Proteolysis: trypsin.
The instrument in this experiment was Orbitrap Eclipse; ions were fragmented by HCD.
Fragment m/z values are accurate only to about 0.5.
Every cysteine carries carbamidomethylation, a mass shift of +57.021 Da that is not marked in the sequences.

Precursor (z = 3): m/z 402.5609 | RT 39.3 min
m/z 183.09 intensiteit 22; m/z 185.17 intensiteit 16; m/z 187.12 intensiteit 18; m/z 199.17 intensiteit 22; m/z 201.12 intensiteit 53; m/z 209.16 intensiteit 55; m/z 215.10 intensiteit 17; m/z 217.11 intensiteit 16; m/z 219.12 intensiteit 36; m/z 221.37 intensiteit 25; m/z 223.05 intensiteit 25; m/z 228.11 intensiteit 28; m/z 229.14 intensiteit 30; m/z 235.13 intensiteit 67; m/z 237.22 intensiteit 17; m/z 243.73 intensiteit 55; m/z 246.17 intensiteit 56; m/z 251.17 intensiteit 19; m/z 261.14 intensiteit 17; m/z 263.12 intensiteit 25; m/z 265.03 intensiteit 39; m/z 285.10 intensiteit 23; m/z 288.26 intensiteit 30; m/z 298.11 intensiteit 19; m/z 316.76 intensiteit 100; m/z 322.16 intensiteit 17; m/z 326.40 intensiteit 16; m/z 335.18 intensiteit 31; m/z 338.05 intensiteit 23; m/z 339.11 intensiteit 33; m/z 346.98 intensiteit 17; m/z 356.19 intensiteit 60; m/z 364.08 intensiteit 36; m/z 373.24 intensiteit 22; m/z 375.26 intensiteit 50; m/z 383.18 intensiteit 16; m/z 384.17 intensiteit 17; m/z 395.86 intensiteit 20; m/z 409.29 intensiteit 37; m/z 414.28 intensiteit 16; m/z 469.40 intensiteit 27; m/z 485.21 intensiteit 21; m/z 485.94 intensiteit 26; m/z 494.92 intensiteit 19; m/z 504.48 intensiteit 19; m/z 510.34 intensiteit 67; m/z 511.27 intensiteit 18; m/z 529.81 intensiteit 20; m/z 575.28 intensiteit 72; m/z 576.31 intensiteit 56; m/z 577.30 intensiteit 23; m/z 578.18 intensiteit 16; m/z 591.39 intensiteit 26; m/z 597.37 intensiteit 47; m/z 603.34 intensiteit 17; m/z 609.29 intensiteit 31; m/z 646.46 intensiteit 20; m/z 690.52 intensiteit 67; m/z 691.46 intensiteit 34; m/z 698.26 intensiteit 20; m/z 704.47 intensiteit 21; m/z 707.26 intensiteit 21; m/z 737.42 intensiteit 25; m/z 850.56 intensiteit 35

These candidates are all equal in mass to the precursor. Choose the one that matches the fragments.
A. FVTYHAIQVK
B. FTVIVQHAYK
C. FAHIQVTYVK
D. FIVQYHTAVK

It is C, FAHIQVTYVK.

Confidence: very high, 99%
Peaks accounted for: b2-H2O = 201.12 | b2 = 219.12 | y2-NH3 = 229.14 | b4 2+ = 235.13 | y2 = 246.17 | b3 = 356.19 | y3 = 409.29 | b4 = 469.40 | y4 = 510.34 | y4 13C = 511.27 | y9 2+ = 529.81 | b5 = 597.37 | y5 = 609.29 | y6 = 737.42 | y7 = 850.56